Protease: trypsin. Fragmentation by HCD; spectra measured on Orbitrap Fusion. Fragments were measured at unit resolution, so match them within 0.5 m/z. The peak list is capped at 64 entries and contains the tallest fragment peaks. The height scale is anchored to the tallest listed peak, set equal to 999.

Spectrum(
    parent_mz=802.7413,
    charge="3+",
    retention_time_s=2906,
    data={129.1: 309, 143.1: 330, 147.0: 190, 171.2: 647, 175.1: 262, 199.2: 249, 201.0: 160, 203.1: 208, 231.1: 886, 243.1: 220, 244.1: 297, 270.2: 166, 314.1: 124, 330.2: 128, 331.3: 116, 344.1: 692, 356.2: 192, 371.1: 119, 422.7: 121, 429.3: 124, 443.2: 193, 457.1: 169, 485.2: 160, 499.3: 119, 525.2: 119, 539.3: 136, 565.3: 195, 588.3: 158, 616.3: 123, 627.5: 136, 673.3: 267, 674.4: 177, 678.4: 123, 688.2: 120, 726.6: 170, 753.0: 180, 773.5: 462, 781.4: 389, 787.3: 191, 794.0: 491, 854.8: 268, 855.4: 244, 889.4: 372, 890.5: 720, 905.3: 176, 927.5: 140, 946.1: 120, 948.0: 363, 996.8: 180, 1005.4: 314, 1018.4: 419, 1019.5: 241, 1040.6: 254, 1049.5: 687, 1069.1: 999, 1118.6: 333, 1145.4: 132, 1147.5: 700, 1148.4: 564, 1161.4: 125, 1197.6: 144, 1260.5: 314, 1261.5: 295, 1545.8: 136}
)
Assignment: VAVGANDAYGQYDENLVQRVPK, very high, 99%
PTMs: none
Formula: C105H164N30O35
Monoisotopic mass: 2405.1975 Da
Precursor mass error: +1.9 ppm
Matched intensity: 36%
Bonds covered: 12 of 21
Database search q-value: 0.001
Measured neutral mass: 2405.202 Da
Cleavage: one end was not made by the enzyme
Order taken from the database: V1-A2, D7-A8, G10-Y12, D13-L16, V17-Q18, R19-V20
Peak assignments:
129.1 → y1-H2O
143.1 → a2
147.0 → y1
171.2 → b2
244.1 → y2
270.2 → b3
314.1 → y5^2 or b7^2
499.3 → y4
627.5 → y5 or b7
726.6 → y6
773.5 → y13^2
854.8 → y14^2
890.5 → y15^2 or b17^2
948.0 → y16^2
1005.4 → y17^2
1040.6 → y18^2
1069.1 → y19^2
1118.6 → y20^2
1197.6 → y10
1545.8 → y13